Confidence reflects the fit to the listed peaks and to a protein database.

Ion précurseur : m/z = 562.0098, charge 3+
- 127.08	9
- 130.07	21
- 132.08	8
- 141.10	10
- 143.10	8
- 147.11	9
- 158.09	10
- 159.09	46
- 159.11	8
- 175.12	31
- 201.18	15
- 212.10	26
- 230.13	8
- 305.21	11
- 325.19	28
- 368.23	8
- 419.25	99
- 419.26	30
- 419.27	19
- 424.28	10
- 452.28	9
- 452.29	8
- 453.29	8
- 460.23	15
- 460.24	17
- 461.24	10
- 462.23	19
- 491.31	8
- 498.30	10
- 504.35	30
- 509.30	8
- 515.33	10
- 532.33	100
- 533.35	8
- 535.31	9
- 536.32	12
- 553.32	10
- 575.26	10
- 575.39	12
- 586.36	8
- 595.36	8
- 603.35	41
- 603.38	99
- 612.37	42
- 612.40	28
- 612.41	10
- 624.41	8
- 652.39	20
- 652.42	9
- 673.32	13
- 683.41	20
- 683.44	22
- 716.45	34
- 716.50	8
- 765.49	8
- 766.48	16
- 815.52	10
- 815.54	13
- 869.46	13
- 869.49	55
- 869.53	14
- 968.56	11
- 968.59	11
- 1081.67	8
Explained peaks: 532.33 [b2], 603.38 [b3], 869.49 [y7], 159.09 [W immonium], 612.37 [y5], 716.45 [b4], 175.12 [y1], 419.26 [b1], 504.35 [a2], 325.19 [int. PNL], 212.10 [int. PN], 683.41 [y6], 575.39 [a3], 305.21 [whole tag], 968.56 [y8], 815.52 [b5], 498.30 [y4-NH3], 515.33 [y4], 158.09 [y1-NH3], 586.36 [b3-NH3], 1081.67 [y9], 595.36 [y5-NH3]
Candidates:
1. [+304.2054]-NLAIVWAPNLLR, 85%
2. [+304.2054]-NLALVWAPNLLR, 15%
Mods: an iTRAQ 8-plex tag on the N-terminus; Calculated mass: 1683.0139 Da; Mass error: -3.7 ppm; Backbone bonds with an ion: 9 of 11

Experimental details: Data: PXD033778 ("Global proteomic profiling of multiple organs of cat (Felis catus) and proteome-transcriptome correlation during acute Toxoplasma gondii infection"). The sample was taken from Felis catus. The sample: time: 7 days post-infection. Digest: trypsin. The data come from TripleTOF 5600.